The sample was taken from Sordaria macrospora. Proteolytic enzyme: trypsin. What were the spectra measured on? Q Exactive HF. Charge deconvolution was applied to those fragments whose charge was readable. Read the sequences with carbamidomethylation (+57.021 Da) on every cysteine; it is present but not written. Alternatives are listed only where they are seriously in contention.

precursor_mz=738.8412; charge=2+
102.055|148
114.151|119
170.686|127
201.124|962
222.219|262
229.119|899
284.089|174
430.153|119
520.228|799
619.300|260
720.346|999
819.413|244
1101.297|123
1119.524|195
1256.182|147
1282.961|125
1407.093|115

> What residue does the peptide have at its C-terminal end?
The residue is arginine (R).

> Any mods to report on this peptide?
No, there is none to report.

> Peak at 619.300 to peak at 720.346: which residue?
A difference of 101.046 is observed; it matches threonine (T), residue mass 101.048.

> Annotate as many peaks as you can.
  520.228 y4
  619.300 y5 +V
  720.346 y6 +T
  819.413 y7 +V
  1119.524 y10 +GDQ
  229.119 b2 +VE
  201.124 a2
  102.055 imm. E

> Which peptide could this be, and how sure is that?
VEEGDQVTVGQCR 99%

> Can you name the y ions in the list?
y4, y5, y6, y7 and y10.

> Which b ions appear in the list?
b2.

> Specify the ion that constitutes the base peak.
The peak at m/z 720.346 belongs to y6, i.e. the last 6 residues (TVGQCR), charge 1+.

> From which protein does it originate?
Small ribosomal subunit protein uS17 N-terminal domain-containing protein (SMACR_02834, A0A8S8ZVD6), residues 122 to 134.